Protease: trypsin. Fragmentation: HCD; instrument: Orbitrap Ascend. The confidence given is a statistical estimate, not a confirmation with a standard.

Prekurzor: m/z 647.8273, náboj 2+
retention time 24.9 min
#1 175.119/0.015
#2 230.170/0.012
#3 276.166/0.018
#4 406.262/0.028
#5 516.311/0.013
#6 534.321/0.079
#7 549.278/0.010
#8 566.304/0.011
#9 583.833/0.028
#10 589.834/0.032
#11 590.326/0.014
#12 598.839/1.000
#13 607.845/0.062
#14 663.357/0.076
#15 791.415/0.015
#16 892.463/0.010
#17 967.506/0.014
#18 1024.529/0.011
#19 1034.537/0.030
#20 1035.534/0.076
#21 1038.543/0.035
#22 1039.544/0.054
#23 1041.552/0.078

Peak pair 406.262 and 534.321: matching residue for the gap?
Gap: 128.059 | Match: glutamine (Q) | Residue mass: 128.059

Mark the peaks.
y(1) +R = 175.119; b(1) +(+304.21)-T = 406.262; b(2) +Q = 534.321; y(6)-H3PO4 = 566.304; y(7)-H3PO4 = 663.357; y(8)-H3PO4 = 791.415; b(2)-H2O = 516.311; p-H3PO4^2+ = 598.839

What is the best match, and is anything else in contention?
(+304.21)-TQPPPAGS(+79.97)R, probability 0.99

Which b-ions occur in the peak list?
b1 and b2.